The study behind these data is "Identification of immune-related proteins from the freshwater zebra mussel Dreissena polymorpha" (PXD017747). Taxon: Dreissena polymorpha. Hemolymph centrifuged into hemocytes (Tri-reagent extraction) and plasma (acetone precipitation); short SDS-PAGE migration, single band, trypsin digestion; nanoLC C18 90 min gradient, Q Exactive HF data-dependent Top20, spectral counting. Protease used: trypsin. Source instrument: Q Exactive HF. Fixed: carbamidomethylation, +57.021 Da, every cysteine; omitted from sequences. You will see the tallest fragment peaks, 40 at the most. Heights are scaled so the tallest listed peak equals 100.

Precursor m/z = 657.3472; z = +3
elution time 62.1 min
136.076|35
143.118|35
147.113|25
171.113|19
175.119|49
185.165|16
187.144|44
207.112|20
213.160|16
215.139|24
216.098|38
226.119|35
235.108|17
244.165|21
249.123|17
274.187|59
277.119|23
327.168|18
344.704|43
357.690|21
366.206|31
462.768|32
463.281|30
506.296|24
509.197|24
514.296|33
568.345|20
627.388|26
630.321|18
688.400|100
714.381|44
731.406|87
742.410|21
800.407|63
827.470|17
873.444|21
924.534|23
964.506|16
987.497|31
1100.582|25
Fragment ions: 147.113 -> y1; 688.400 -> y6; 344.704 -> y6²⁺; 964.506 -> y8; 171.113 -> b2; 143.118 -> a2; 327.168 -> int PQT
Interpretation: GLK(carb)LTFDTSFEPQTSKK, 15%; alternatively GLKLTFDTSFEPQTSK(carb)K, 15%
Same sequence; the site is what is uncertain.
Observed mass: 1969.020 Da